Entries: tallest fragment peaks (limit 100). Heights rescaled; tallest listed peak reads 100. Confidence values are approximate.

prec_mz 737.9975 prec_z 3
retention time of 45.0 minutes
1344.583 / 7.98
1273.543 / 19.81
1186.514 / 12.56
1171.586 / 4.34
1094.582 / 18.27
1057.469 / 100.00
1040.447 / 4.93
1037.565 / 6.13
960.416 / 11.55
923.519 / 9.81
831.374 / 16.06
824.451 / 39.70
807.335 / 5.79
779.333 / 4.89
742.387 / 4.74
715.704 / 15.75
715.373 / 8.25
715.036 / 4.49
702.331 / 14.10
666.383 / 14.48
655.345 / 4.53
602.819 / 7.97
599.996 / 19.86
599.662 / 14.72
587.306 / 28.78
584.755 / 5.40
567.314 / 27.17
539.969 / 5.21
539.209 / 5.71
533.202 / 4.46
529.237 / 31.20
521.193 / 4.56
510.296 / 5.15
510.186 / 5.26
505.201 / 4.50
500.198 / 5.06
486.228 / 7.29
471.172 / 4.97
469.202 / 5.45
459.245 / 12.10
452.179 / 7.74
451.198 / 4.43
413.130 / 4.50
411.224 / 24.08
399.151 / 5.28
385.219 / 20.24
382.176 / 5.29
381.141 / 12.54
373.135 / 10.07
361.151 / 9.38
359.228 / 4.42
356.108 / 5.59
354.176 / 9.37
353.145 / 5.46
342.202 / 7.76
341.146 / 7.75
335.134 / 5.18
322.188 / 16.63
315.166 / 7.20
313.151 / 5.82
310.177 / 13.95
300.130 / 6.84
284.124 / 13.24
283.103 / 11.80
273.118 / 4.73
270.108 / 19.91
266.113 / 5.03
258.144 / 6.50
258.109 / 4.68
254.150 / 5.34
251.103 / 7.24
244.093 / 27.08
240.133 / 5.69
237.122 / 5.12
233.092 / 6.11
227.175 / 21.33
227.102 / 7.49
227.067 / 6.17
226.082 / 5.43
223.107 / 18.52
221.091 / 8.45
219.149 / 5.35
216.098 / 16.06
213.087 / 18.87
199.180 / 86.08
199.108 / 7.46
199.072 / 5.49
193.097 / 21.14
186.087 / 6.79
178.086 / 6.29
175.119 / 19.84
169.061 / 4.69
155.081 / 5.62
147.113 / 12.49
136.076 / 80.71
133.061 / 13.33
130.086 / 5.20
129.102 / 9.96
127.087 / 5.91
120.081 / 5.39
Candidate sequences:
* LIDQEGPDASEPEEDQHFR (confident, 99%)
Modifications: none
Molecular formula: C93H138N26O37
Calculated monoisotopic mass: 2210.9716 Da
Mass error: -0.4 ppm
Bonds covered: 13 of 18
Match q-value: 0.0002
Source protein: Poly [ADP-ribose] polymerase (PTSG_06626, F2UFI8)
Precursor neutral mass: 2210.971 Da
Order not fixed by the main ion series: Q4-D8
Peak identities:
* 120.081 = imm(F)
* 175.119 = y1
* 199.180 = a2
* 227.175 = b2
* 266.113 = internal EGP-H2O
* 270.108 = internal GPD
* 284.124 = internal EGP
* 322.188 = y2
* 341.146 = internal GPDA
* 342.202 = b3
* 373.135 = internal DQE
* 399.151 = internal EGPD
* 459.245 = y3
* 471.172 = internal PEED
* 500.198 = internal PDASE
* 529.237 = y8++
* 584.755 = y9-H2O++
* 587.306 = y4
* 702.331 = y5
* 831.374 = y6
* 960.416 = y7
* 1040.447 = y8-NH3
* 1057.469 = y8
* 1186.514 = y9
* 1273.543 = y10
* 1344.583 = y11

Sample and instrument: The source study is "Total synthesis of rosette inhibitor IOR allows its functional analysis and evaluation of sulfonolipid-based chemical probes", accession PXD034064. Proteolysis: trypsin.